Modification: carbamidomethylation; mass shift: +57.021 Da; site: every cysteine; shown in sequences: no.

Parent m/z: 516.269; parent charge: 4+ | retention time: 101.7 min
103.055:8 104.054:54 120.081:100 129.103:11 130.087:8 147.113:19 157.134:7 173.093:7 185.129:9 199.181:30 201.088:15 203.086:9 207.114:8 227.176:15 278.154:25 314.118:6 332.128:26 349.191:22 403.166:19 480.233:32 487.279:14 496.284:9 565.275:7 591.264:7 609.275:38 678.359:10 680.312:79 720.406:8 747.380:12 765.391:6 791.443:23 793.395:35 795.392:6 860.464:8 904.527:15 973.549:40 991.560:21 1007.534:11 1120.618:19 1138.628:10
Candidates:
1. LLVEHQAISFMLAEMAMK: 0.99
Calculated mass: 2061.0461 Da
Explained intensity: 92%
Cleavages seen: 13 of 17
Protein: Medium-chain specific acyl-CoA dehydrogenase, mitochondrial (ACADM, P11310)
Position in protein: 312-329
Taxon: Homo sapiens
Precursor neutral mass: 2061.047 Da
Order not fixed by the main ion series: V3-Q6
Ion assignments: 147.113 [y1], 278.154 [y2], 349.191 [y3], 480.233 [y4], 609.275 [y5], 680.312 [y6], 793.395 [y7], 227.176 [b2], 720.406 [b6], 791.443 [b7], 904.527 [b8], 991.560 [b9], 496.284 [b9 2+], 1138.628 [b10], 129.103 [y1-H2O], 130.087 [y1-NH3], 591.264 [y5-H2O], 795.392 [y14-H2O 2+], 973.549 [b9-H2O], 487.279 [b9-H2O 2+], 1120.618 [b10-H2O], 199.181 [a2], 157.134 [int(AI-CO)], 173.093 [int(AE-CO)], 185.129 [int(AI)], 201.088 [int(AE)], 203.086 [int(MA)], 314.118 [int(AEM-H2O)], 332.128 [int(AEM)], 403.166 [int(AEMA)], 104.054 [imm(M)], 120.081 [imm(F)]

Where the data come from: The specimen is from Homo sapiens. Sample conditions: material: kidney tissue; method: LC-MS/MS, Q Exactive HF. Peptides were produced with trypsin as the protease. MS2 fragmentation method: HCD.